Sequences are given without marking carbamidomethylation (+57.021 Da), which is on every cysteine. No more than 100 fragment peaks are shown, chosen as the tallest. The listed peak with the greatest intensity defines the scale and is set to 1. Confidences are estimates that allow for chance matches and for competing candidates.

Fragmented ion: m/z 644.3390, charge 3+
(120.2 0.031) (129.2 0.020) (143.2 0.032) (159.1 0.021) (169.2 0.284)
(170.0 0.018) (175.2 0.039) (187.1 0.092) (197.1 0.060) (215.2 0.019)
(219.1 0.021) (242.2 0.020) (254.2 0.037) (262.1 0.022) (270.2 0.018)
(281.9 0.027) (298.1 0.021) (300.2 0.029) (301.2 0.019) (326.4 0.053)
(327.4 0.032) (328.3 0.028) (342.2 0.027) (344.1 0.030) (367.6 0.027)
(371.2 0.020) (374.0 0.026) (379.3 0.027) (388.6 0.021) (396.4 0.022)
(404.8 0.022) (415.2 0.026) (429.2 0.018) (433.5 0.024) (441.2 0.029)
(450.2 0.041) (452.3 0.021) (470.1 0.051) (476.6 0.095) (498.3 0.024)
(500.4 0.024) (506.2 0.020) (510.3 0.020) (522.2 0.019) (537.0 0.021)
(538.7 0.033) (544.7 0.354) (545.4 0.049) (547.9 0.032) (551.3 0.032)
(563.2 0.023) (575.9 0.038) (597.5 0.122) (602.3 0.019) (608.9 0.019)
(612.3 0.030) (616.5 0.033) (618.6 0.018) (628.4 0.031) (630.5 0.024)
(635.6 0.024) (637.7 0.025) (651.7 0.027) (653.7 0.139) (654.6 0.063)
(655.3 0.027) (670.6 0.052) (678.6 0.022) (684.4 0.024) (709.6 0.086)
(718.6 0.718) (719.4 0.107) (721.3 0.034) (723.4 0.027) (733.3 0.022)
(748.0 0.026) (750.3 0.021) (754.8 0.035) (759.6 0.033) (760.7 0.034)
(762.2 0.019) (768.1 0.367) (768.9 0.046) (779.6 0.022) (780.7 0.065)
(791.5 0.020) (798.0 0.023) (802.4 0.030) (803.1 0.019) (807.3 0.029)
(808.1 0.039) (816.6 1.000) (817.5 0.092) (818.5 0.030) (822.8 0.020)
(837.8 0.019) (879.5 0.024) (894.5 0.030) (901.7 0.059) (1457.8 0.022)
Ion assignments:
169.2 → b2-H2O
175.2 → y1
187.1 → b2
300.2 → b3
544.7 → y13+++
547.9 → y8++
597.5 → y9++
653.7 → y10++
709.6 → y11-H2O++
718.6 → y11++
768.1 → y12++
816.6 → y13++
894.5 → y6
901.7 → y15++
Leading candidate: EGLPVEIVAEFETWRR, secure
PTMs: none
Formula: C88H135N23O26
Monoisotopic mass: 1929.9949 Da
Precursor error: +0.2 ppm
Bond coverage: 10 of 15
Measured neutral mass: 1929.995 Da
Stretches of unproven order: A9-E10, F11-R15

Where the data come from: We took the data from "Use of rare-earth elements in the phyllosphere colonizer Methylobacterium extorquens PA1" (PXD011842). The sample is from Methylorubrum extorquens PA1. enzyme=trypsin. Spectra from Orbitrap Fusion, fragmentation method HCD. MS2 resolution: low (0.5 m/z tolerance).